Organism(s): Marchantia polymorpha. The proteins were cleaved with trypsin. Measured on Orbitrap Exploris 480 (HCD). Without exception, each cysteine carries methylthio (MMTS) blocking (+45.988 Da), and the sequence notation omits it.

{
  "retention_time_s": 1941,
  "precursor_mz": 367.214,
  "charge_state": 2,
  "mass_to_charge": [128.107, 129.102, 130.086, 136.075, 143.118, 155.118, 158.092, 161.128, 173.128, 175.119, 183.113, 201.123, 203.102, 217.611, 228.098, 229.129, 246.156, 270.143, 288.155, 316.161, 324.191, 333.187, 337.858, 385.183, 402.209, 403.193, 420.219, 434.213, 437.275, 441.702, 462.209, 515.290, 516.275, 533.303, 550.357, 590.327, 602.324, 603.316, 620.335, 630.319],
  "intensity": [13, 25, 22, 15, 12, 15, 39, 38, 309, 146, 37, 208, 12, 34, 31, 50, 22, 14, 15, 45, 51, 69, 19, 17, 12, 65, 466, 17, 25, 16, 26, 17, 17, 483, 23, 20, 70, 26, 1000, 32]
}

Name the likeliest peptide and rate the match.
* ISISSAR [0.99]

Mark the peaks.
- 620.34: y6
- 533.30: y5
- 420.22: y4
- 173.13: a2
- 201.12: b2
- 175.12: y1
- 602.32: y6-H2O
- 333.19: y3
- 403.19: y4-NH3
- 229.13: y2-NH3
- 316.16: y3-NH3
- 158.09: y1-NH3
- 183.11: b2-H2O
- 246.16: y2
- 515.29: y5-H2O
- 516.28: y5-NH3
- 288.16: internal-SIS
- 270.14: internal-SIS-H2O
- 402.21: y4-H2O

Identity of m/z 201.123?
m/z 201.123 corresponds to b2, i.e. the first 2 residues (IS), charge 1+.

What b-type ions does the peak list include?
b2.

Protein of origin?
Potassium transporter (AXG93_1504s1420, A0A176VPW1), residues 21 to 27; the same sequence is also encoded elsewhere (other genes: 1).

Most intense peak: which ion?
At m/z 620.335 the ion is y6, which denotes the last 6 residues (SISSAR), charge 1+.